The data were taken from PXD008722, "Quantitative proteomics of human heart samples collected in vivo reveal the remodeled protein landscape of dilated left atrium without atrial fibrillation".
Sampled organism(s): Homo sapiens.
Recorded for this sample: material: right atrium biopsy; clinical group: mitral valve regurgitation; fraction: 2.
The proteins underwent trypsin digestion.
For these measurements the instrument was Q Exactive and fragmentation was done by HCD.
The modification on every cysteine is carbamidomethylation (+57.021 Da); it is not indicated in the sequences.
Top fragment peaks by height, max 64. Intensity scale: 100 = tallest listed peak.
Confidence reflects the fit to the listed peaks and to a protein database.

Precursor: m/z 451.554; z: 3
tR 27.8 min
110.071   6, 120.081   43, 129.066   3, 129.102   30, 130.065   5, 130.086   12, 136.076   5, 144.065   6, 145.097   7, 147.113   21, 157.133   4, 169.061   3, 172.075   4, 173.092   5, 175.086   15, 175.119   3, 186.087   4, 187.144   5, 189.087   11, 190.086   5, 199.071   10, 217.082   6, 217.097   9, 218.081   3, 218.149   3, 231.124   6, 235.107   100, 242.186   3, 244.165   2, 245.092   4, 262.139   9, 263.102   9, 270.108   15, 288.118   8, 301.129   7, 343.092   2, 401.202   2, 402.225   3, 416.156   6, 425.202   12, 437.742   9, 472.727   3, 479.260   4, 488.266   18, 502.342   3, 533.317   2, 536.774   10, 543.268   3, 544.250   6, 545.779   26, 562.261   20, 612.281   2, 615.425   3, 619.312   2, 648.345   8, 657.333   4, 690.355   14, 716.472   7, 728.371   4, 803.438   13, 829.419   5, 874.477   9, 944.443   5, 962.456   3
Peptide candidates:
- DFDTALKHYDK, 99%
PTMs: none | Theoretical neutral mass: 1351.6408 Da | Share of listed intensity explained: 78% | Bond coverage: 10 of 10 | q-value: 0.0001 | Taxon: Homo sapiens | Order not shown by the fragments: none
Fragment ions:
y(1) +K 147.11
y(2) +D 262.14
y(3) +Y 425.20
y(4) +H 562.26
y(5) +K 690.36
y(6) +L 803.44
y(6)^2 402.23
y(7) +A 874.48
y(7)^2 437.74
y(8)^2 +T 488.27
y(9)^2 +D 545.78
y(10)^2 +F 619.31
b(2) +DF 263.10
y(1)-H2O 129.10
y(1)-NH3 130.09
y(4)-H2O 544.25
y(8)-H2O^2 479.26
y(9)-H2O^2 536.77
b(2)-H2O 245.09
a(2) 235.11
internal TA-CO 145.10
internal TA 173.09
internal DT-CO 189.09
internal DT-H2O 199.07
internal DT 217.08
internal LK 242.19
internal DTA-H2O 270.11
internal DTA 288.12
internal HY 301.13
internal DTAL 401.20
internal HYD 416.16
imm H 110.07
imm F 120.08
imm Y 136.08